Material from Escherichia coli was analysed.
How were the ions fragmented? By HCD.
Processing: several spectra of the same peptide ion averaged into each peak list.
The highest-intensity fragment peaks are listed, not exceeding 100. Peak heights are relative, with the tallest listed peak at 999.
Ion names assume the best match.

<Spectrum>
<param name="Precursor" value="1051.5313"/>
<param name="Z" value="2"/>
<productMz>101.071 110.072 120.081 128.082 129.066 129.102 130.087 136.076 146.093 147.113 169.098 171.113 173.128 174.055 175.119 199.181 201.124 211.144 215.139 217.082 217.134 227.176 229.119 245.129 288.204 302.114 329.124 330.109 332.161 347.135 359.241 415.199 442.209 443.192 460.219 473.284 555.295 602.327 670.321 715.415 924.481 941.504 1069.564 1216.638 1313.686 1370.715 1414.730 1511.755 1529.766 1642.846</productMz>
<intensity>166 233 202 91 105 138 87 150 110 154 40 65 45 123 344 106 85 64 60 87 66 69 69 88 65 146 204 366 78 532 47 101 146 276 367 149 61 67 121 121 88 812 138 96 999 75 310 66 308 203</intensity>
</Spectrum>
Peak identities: 101.07 -> a1, 120.08 -> imm F, 175.12 -> y1, 199.18 -> internal II-28, 201.12 -> internal ID-28, 217.08 -> internal DT, 217.13 -> internal PF-28, 227.18 -> internal II, 229.12 -> internal ID, 245.13 -> internal PF, 288.20 -> y2, 329.12 -> b2-18, 330.11 -> b2-17, 332.16 -> internal W[Dioxidation]I, 347.14 -> b2, 359.24 -> y3, 442.21 -> b3-18, 443.19 -> b3-17, 460.22 -> b3, 473.28 -> y4, 555.30 -> b4-18, 602.33 -> y5, 670.32 -> b5-18, 715.42 -> y6, 924.48 -> y8-17, 941.50 -> y8, 1069.56 -> y9, 1216.64 -> y10, 1313.69 -> y11, 1414.73 -> y12, 1511.76 -> y13-18, 1529.77 -> y13, 1642.85 -> y14
Putative peptide: QW[Dioxidation]IIDTPFQPELENAIR
Reliability: confident, 99%
PTMs: dioxidation on W2
Molecular formula: C95H144N24O30
Theoretical neutral mass: 2101.0480 Da
Species: Escherichia coli